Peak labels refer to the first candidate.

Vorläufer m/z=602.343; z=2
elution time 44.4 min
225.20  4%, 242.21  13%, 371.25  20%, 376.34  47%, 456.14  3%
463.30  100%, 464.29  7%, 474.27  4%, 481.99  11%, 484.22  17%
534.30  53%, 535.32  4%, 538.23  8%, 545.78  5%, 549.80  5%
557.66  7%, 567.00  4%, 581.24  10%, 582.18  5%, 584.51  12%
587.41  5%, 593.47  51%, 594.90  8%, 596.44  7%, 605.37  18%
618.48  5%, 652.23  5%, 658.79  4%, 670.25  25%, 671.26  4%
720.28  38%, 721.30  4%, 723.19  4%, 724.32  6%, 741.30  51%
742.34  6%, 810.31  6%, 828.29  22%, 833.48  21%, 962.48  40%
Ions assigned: 376.34 y1 +K[+229.1629], 463.30 y2 +S, 534.30 y3 +A, 605.37 y4 +A, 720.28 y5 +D, 833.48 y6 +L, 962.48 y7 +E, 481.99 y7^2, 545.78 y8^2 +Q, 242.21 b2 +LQ, 371.25 b3 +E, 484.22 b4 +L, 670.25 b6 +DA, 741.30 b7 +A, 828.29 b8 +S, 587.41 y4-H2O, 225.20 b2-NH3, 581.24 b5-H2O, 652.23 b6-H2O, 724.32 b7-NH3, 810.31 b8-H2O, 593.47 p-H2O^2, 464.29 y2 M+1, 535.32 y3 M+1, 671.26 b6 M+1, 721.30 y5 M+1, 742.34 b7 M+1
Best match: LQELDAASK[+229.1629] (almost certain)
PTMs: a TMT 6/10/11-plex tag on K9
Bonds covered: 8 of 8
Protein match: Clathrin light chain B (Cltb, Q6IRU5)
Protein positions: 114-122
Observed mass: 1202.671 Da
Order not shown by the fragments: none

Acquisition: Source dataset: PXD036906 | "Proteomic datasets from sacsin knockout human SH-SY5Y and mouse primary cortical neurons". The sample analysed here came from Mus musculus. For digestion, trypsin was used. Ion dissociation was performed by CID. Fragment tolerance: 0.5 m/z.